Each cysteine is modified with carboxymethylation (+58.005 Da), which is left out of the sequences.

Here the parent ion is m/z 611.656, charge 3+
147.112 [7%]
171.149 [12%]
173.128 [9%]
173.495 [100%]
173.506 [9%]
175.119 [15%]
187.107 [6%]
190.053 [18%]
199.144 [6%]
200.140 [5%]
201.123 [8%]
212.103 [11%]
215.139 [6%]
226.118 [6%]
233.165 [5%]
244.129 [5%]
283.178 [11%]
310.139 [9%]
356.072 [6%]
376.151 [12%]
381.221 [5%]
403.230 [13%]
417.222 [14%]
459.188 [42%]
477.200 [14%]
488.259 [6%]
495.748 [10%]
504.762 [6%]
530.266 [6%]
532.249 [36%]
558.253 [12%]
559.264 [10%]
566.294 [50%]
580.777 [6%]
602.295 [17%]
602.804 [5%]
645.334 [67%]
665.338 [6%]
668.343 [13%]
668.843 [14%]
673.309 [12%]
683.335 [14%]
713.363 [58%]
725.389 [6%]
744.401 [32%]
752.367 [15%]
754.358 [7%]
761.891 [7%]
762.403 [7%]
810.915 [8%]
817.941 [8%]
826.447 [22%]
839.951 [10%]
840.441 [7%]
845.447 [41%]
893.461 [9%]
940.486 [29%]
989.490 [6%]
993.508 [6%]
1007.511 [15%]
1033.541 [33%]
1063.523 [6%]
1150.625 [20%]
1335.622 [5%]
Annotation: 175.119: y1; 403.230: y3; 566.294: y4; 713.363: y5; 826.447: y6; 940.486: y7; 1150.625: y9; 761.891: y12²⁺; 839.951: y14²⁺; 212.103: b3; 683.335: b7; 893.461: b9; 1007.511: b10; 495.748: b10-NH3²⁺
Putative peptide: GPGVDKEPLNLFYVER 99%
Mods: none | Elemental formula: C84H129N21O25 | Calculated mass: 1831.9468 Da | Share of listed intensity explained: 28% | Bond coverage: 10 of 15 | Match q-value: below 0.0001 | Protein: Desmocollin 2 (DSC2, A0A8D1HXR8)

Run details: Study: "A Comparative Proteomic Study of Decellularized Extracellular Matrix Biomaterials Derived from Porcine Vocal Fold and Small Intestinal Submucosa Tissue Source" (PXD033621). In terms of species, the sample is from Sus scrofa. Conditions of this sample: material: vocal fold; treatment: native (not decellularized). The digestion used trypsin. The instrument used was Orbitrap Fusion.